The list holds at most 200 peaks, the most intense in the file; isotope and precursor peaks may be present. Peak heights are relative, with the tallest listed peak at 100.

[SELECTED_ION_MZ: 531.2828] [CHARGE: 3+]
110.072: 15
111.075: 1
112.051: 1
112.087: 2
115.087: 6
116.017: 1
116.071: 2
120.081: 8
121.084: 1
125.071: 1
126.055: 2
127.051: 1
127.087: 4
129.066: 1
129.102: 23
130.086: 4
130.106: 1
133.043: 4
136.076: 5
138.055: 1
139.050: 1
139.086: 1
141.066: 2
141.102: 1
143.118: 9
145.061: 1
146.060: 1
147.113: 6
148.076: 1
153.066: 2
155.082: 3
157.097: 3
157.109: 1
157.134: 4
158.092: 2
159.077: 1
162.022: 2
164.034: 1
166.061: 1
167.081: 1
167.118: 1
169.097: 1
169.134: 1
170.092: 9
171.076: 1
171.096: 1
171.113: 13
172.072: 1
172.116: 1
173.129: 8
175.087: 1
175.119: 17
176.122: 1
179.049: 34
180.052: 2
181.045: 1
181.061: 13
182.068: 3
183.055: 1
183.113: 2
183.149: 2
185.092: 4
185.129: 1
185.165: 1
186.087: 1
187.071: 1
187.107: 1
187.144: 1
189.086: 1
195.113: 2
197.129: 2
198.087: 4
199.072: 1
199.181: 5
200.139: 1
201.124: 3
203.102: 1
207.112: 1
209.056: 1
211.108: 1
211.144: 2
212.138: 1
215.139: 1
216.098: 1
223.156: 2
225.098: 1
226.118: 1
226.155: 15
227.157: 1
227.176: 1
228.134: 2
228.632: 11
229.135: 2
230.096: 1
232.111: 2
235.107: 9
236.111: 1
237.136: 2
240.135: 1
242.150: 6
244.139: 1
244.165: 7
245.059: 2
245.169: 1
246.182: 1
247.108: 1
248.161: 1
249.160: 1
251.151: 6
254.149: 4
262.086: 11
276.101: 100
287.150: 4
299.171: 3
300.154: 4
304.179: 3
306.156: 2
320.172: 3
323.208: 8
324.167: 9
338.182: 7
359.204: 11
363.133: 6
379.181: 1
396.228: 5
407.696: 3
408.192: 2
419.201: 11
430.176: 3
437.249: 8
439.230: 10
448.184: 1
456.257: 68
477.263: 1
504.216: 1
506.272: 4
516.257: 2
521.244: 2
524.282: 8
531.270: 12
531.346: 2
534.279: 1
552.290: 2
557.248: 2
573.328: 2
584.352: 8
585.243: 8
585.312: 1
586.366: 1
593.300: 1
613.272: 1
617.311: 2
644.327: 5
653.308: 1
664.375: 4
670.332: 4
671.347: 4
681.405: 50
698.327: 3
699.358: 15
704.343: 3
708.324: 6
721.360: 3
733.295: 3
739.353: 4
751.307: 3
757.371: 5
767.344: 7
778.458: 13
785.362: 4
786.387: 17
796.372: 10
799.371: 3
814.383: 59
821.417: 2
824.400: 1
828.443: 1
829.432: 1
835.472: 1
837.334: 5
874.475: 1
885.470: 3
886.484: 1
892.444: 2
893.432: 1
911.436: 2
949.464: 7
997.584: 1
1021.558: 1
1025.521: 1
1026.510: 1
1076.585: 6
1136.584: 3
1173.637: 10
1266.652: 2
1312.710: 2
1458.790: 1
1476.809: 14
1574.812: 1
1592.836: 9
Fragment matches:
  175.12 y1 +R
  359.20 y3 +PS
  456.26 y4 +P
  228.63 y4 2+
  584.35 y5 +K
  681.41 y6 +P
  778.46 y7 +P
  835.47 y8 +G
  1076.59 y11 +PGS
  1173.64 y12 +P
  1476.81 y14 +FR
  419.20 b3 +DFR
  516.26 b4 +P
  670.33 b6 +PG
  379.18 b7 2+ +S
  814.38 b8 +G
  407.70 b8 2+
  911.44 b9 +P
  1136.58 b11 +PK
  157.11 y1-H2O
  158.09 y1-NH3
  244.14 y2-H2O
  439.23 y4-NH3
  664.38 y6-NH3
  1312.71 y13-NH3
  1458.79 y14-H2O
  653.31 b6-NH3
  739.35 b7-H2O
  796.37 b8-H2O
  893.43 b9-H2O
  235.11 a2
  786.39 a8
  323.21 int PPK
  112.09 R-NH3 immonium
  120.08 F immonium
  121.08 F immonium isotope
  176.12 y1 isotope
  229.14 y4 2+ isotope
  236.11 a2 isotope
Best hit: DFRPPGSGPPKPPSR
Probability correct: 0.99
Elemental formula: C71H110N22O20
Calculated monoisotopic mass: 1590.8267 Da
Mass error: -0.1 ppm
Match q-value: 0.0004
Neutral mass: 1590.827 Da
Residues the ladder does not order: F2-R3, P5-G6, P13-S14

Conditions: Species in the dataset: Spodoptera frugiperda and Trichoplusia ni. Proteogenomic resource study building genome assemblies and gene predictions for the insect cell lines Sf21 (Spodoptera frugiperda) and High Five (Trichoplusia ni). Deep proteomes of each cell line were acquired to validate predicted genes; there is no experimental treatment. Recorded for this sample: strain: Sf21; material: cells; extract: tryptic peptides, high pH reversed-phase prefractionated; method: MaxQuant Andromeda peak list, HCD FTMS. The digesting enzyme was trypsin. Peaks come from MaxQuant's processed lists, in which most multiply charged fragments are given as 1+.